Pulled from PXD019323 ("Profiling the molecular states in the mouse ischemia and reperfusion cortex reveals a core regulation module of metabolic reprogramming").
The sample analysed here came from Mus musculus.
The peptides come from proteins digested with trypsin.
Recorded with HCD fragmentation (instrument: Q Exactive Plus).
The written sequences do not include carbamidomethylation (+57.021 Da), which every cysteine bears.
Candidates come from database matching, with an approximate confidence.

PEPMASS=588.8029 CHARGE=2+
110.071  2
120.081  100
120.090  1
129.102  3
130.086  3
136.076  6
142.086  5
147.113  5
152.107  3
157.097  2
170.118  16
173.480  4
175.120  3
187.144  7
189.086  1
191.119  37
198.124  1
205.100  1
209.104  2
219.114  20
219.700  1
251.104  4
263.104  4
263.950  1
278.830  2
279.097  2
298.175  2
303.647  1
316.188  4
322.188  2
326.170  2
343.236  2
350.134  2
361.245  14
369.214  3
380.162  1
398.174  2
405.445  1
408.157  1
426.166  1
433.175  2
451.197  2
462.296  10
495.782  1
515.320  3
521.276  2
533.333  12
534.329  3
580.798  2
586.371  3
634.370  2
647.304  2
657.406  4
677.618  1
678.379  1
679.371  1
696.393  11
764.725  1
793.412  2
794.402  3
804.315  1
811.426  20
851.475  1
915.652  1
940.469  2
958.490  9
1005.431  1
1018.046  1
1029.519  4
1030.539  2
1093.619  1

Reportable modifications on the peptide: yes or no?
Yes, hydroxyisobutyrylation on K8.

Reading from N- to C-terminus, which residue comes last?
K = lysine.

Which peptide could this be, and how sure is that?
1. FAFDYATK[hydroxyisobutyryl]K (90%)

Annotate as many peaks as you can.
120.081 [imm F]; 129.102 [y1-H2O]; 130.086 [y1-NH3]; 136.076 [imm Y]; 147.113 [y1]; 191.119 [a2]; 219.114 [b2]; 251.104 [internal DY-CO]; 263.104 [internal FD]; 279.097 [internal DY]; 298.175 [internal TK[hydroxyisobutyryl]-H2O]; 316.188 [internal TK[hydroxyisobutyryl]]; 343.236 [y2-H2O]; 350.134 [internal DYA]; 361.245 [y2]; 426.166 [internal FDY]; 462.296 [y3]; 515.320 [y4-H2O]; 533.333 [y4]; 678.379 [y5-H2O]; 679.371 [y5-NH3]; 696.393 [y5]; 793.412 [y6-H2O]; 794.402 [y6-NH3]; 811.426 [y6]; 940.469 [y7-H2O]; 958.490 [y7]; 1029.519 [y8]